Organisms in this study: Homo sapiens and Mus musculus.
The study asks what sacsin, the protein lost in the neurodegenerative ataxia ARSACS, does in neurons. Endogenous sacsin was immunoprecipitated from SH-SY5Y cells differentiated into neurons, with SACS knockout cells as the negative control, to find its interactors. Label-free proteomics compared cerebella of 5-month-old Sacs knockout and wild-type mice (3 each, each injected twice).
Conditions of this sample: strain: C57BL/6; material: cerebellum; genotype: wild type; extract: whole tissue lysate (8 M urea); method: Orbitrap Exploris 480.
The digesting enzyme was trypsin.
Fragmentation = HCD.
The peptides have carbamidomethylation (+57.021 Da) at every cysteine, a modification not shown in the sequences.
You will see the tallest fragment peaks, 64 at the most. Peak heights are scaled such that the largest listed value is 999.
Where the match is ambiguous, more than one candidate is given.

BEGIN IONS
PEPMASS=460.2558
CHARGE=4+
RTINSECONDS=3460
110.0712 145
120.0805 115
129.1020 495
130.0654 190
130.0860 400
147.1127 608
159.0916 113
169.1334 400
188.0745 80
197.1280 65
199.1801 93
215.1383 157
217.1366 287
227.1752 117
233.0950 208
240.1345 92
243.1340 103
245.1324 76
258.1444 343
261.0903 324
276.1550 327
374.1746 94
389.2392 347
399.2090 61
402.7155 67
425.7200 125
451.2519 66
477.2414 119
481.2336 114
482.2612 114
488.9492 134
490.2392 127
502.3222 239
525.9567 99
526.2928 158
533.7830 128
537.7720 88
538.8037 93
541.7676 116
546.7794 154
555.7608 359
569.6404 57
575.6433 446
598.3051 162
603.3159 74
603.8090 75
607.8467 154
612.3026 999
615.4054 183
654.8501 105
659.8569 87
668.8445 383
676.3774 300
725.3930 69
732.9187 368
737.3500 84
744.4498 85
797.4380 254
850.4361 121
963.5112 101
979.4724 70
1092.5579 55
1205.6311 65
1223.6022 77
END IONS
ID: LMELHRQWELLLEK (confidence 99%)
PTMs: none | Mass error: +1.1 ppm | Share of listed intensity explained: 67% | Cleavages seen: 11 of 13 | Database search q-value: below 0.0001
Peak labels:
imm H 110.0712
y1-H2O 129.1020
y1-NH3 130.0860
y1 147.1127
imm W 159.0916
internal LL-CO 199.1801
internal EL-CO 215.1383
a2 217.1366
internal LL 227.1752
internal ME-CO 233.0950
internal EL 243.1340
b2 245.1324
y2-H2O 258.1444
internal ME 261.0903
y2 276.1550
b3 374.1746
y3 389.2392
y10+++ 451.2519
y11+++ 488.9492
y4 502.3222
y13+++ 575.6433
y9++ 607.8467
b9++ 612.3026
y5 615.4054
b10++ 668.8445
y10++ 676.3774
b11++ 725.3930
y11++ 732.9187
y6 744.4498
y12++ 797.4380
b9 1223.6022